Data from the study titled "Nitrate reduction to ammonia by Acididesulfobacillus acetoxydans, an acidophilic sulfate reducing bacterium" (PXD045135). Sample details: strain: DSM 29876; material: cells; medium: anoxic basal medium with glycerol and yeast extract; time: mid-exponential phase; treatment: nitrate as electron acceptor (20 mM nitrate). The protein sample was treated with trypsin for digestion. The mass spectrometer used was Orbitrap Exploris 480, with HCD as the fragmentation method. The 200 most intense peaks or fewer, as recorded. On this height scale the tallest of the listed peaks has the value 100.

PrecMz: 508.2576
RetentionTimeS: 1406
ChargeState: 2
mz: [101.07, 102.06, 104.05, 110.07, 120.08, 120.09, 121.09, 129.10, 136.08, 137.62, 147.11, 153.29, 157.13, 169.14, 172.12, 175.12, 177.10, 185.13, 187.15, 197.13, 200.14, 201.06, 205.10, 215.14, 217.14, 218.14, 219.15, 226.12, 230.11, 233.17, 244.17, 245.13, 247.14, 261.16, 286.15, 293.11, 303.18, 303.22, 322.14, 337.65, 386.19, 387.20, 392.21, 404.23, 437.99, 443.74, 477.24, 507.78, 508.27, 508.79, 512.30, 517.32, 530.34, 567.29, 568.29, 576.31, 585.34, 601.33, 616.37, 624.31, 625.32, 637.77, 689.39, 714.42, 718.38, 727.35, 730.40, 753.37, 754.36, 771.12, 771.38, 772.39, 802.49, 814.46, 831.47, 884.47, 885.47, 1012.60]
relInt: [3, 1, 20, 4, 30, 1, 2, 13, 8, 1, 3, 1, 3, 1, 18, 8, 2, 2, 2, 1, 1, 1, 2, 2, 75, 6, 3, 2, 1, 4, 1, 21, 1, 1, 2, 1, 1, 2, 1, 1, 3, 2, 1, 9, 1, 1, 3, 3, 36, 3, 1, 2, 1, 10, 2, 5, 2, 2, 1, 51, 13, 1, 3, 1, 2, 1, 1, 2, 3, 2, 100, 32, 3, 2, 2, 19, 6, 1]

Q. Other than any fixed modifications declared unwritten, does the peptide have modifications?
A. No, none.

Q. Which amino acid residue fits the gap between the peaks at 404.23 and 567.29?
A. Spacing 163.06 -> tyrosine (Y), residue mass 163.06.

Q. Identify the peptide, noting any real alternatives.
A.
* MLFGYTQR [high, 99%]

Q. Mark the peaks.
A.
- y1, 175.12
- y2, 303.18
- y3, 404.23
- y4, 567.29
- y5, 624.31
- y6, 771.38
- y6 2+, 386.19
- y7, 884.47
- b2, 245.13
- b3, 392.21
- y2-NH3, 286.15
- y6-H2O, 753.37
- y6-NH3, 754.36
- a2, 217.14
- internal FG-CO, 177.10
- internal FG, 205.10
- internal TQ, 230.11
- internal LF-CO, 233.17
- internal LF, 261.16
- immonium Q, 101.07
- immonium M, 104.05
- immonium F, 120.08
- immonium Y, 136.08
- immonium F 13C, 121.09
- a2 13C, 218.14
- y4 13C, 568.29
- y5 13C, 625.32
- y6 13C, 772.39
- y7 13C, 885.47
Probable co-eluting peptide: LTLLVTGGSR (2+), giving b2 215.14, y5 477.24, y6 576.31, y7 689.39, y8 802.49